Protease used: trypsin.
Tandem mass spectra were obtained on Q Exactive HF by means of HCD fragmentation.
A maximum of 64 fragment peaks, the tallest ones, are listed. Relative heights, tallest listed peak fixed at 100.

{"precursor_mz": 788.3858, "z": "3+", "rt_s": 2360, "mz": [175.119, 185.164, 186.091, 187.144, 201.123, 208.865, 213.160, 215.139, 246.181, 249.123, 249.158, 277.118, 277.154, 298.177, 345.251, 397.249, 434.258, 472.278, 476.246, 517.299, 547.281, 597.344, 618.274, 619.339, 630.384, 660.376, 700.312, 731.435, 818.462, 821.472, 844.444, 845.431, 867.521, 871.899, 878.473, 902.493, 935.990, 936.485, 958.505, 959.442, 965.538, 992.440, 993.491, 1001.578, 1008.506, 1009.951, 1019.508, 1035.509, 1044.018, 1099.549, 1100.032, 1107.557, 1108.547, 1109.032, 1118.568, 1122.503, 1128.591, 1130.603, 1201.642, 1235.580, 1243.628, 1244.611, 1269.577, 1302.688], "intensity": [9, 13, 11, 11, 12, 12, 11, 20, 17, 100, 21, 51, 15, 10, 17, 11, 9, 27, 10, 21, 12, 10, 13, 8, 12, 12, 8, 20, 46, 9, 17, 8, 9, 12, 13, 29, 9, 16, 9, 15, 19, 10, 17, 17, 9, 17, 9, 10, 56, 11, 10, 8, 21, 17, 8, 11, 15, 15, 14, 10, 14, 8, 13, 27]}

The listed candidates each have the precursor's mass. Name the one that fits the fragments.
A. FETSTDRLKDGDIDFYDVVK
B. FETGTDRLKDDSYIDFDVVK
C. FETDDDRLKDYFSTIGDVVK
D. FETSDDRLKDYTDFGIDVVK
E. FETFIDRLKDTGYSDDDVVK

Option C. Matching b and y ions: 8 for A, 8 for B, 19 for C, 9 for D and 8 for E.

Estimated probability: 0.99
Fragment annotation: 187.14 int(TI-CO); 215.14 int(TI); 246.18 y2; 249.12 a2; 277.12 b2; 345.25 y3; 517.30 y5; 618.27 b10 2+; 630.38 y6; 731.44 y7; 818.46 y8; 878.47 y15 2+; 935.99 y16 2+; 936.49 y16 2+ isotope; 965.54 y9; 992.44 b8; 993.49 y17 2+; 1009.95 b17 2+; 1035.51 y18-NH3 2+; 1044.02 y18 2+; 1099.55 y19-H2O 2+; 1100.03 b19-H2O 2+; 1108.55 y19 2+; 1109.03 b19 2+; 1128.59 y10; 1243.63 y11